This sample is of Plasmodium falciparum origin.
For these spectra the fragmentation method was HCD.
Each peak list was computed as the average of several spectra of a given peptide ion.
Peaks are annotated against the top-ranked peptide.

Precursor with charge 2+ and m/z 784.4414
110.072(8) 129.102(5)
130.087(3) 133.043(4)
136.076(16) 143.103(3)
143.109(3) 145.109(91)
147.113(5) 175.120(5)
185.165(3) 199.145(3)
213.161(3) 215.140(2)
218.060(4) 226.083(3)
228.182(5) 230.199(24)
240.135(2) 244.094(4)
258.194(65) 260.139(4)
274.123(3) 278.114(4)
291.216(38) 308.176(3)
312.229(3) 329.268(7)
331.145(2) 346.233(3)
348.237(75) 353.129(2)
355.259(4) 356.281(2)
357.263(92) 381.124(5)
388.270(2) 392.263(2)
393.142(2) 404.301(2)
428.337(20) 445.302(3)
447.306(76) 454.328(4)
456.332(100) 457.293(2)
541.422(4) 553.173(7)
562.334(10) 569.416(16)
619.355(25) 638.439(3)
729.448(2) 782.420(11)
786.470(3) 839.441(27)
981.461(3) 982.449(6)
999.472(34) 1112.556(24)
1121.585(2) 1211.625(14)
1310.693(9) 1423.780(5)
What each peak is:
  291.216 y_1
  348.237 y_2
  447.306 y_3
  562.334 y_4
  619.355 y_5
  782.420 y_6
  839.441 y_7
  999.472 y_8
  1112.556 y_9
  1211.625 y_10
  1310.693 y_11
  258.194 b_1
  357.263 b_2
  456.332 b_3
  569.416 b_4
  729.448 b_5
  786.470 b_6
  1121.585 b_9
  981.461 y_8-H2O
  982.449 y_8-NH3
  230.199 a_1
  329.268 a_2
  428.337 a_3
  541.422 a_4
  185.165 int. VI-CO
  199.145 int. VV
  213.161 int. VI
  218.060 int. C[Carbamidomethyl]G
  274.123 int. IC[Carbamidomethyl]
  278.114 int. GYG
  312.229 int. VVI
  331.145 int. IC[Carbamidomethyl]G
  381.124 int. C[Carbamidomethyl]GY
  393.142 int. GYGD
  133.043 immonium C(cam)
  136.076 immonium Y
  145.109 intact tag
Possible identities:
1. [iTRAQ4plex]-IVVIC[Carbamidomethyl]GYGDVGK[iTRAQ4plex] | confident, 99%
Molecular formula: C65[13C]6H118N16[15N]2O19S | Explained intensity: 90% | Backbone bonds with an ion: 11 of 11 | Organism: Plasmodium falciparum | Order taken from the database: none